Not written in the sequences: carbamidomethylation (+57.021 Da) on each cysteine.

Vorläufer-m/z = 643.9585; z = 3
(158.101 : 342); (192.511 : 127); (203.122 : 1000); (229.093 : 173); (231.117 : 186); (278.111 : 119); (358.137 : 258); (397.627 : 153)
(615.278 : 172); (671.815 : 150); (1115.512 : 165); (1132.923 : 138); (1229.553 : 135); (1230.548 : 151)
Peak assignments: a2 203.122 | b2 231.117 | y10++ 615.278 | y11++ 671.815 | y9 1115.512 | y10 1229.553 | y10 isotope 1230.548
Suggested sequence: MVNNEINECSNHNNIK 90%
Modifications: only the fixed ones
Mass error: +3.5 ppm
Intensity explained: 60%
Cleavages seen: 4 of 15
Precursor neutral mass: 1928.854 Da
Order taken from the database: M1-V2, N3-E5, E8-K16

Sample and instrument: Proteins were subjected to digestion with trypsin. Fragmentation type: HCD.